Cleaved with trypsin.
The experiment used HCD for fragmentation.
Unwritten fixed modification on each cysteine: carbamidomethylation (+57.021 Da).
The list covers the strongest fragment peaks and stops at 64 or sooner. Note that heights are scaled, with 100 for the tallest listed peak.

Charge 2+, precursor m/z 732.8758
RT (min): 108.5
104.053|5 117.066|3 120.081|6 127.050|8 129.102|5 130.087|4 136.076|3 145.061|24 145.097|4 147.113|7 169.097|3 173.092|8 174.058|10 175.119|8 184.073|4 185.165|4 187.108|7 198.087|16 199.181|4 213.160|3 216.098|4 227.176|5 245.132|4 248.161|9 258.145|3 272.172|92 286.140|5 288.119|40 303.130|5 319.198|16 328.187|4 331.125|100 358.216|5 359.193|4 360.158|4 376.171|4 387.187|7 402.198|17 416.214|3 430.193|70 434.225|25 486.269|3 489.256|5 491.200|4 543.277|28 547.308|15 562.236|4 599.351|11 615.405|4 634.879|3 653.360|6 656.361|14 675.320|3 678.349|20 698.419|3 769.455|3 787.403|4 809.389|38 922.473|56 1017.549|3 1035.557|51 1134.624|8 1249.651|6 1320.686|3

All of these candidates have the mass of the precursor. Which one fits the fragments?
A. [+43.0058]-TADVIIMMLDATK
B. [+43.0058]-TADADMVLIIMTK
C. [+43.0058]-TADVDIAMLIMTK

Answer: A, [+43.0058]-TADVIIMMLDATK.

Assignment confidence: 99%
Ion assignments:
- b3, 331.125
- b4, 430.193
- y8, 922.473
- y9, 1035.557
- int DAT, 288.119
- y7, 809.389
- b5, 543.277
- y4, 434.225
- b1, 145.061
- y6, 678.349
- a4, 402.198
- y3, 319.198
- b2-H2O, 198.087
- y5, 547.308
- b6, 656.361
- y2, 248.161
- int AT, 173.092
- y10, 1134.624
- y1, 147.113
- y11, 1249.651
- int ADV, 286.140
- y1-H2O, 129.102
- imm M, 104.053
- int II, 227.176
- int IIM, 358.216
- int IIMM, 489.256
- a3, 303.130
- b2, 216.098
- b7, 787.403
- int VI-CO, 185.165
- int DVI, 328.187
- int AT-CO, 145.097
- int IM, 245.132
- y1-NH3, 130.087
- int MLD, 360.158
- int II-CO, 199.181
- int IMM, 376.171
- int MMLD, 491.200
- y12, 1320.686
- int VI, 213.160
- y4-H2O, 416.214
- y9-H2O, 1017.549
- a1, 117.066